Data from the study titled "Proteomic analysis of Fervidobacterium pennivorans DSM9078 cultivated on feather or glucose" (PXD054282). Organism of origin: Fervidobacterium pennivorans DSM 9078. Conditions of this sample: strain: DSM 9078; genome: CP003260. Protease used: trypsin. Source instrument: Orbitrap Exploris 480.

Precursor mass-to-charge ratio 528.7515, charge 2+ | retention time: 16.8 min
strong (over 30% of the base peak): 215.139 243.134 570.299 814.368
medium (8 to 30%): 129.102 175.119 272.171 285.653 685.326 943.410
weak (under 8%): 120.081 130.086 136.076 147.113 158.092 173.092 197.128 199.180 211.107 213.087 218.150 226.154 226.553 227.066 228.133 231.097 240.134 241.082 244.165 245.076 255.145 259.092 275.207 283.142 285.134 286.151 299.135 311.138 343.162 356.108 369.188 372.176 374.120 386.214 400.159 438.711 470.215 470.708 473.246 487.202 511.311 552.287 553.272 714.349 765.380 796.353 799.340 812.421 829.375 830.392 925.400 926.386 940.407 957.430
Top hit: IEEDPSNPR
Match probability: 0.99
Modifications: none | Monoisotopic mass: 1055.4884 Da | Precursor mass error: +0.1 ppm | Share of listed intensity explained: 76% | Bonds covered: 8 of 8 | Protein's organism: Fervidobacterium pennivorans | Observed mass: 1055.488 Da | Order not fixed by the main ion series: none
Fragment assignments: {"y(1)-NH3": 158.09, "y(1)": 175.12, "DP internal": 213.09, "a(2)": 215.14, "ED-H2O internal": 227.07, "EE-CO internal": 231.10, "EE-H2O internal": 241.08, "b(2)": 243.13, "ED internal": 245.08, "y(2)-NH3": 255.15, "EE internal": 259.09, "y(2)": 272.17, "y(5) 2+": 285.65, "PSN internal": 299.14, "y(6) 2+": 343.16, "EED-H2O internal": 356.11, "y(3)-NH3": 369.19, "b(3)": 372.18, "EED internal": 374.12, "y(3)": 386.21, "y(4)": 473.25, "b(4)": 487.20, "y(5)-H2O": 552.29, "y(5)-NH3": 553.27, "y(5)": 570.30, "y(6)": 685.33, "y(7)-H2O": 796.35, "y(7)": 814.37, "y(8)-H2O": 925.40, "y(8)-NH3": 926.39, "y(8)": 943.41}